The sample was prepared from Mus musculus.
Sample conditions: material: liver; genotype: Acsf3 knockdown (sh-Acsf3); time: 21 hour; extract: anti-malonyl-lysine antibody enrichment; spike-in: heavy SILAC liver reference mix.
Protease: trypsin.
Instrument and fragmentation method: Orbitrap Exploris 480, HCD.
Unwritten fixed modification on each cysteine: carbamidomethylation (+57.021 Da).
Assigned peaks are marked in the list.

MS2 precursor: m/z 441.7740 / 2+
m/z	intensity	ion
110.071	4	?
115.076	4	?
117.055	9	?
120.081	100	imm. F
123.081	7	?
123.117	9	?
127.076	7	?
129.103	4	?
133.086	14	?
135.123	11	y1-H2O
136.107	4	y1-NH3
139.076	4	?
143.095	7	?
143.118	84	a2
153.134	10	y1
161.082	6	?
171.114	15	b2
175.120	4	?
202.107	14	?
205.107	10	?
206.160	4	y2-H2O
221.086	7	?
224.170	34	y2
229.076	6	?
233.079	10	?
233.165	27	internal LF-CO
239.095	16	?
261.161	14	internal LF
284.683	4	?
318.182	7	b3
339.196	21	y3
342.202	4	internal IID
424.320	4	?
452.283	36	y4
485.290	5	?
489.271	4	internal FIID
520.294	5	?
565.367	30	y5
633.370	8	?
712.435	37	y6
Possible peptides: {"GLFIIDAK(+6)": 0.99}
Mods: a heavy SILAC label on K8; Formula: C36[13C]6H69N9O11; Precursor error: +1.9 ppm; Cleavages seen: 6 of 7; From protein: Peroxiredoxin-2 (Prdx2, Q61171); Protein positions: 128-135; Protein's organism: Mus musculus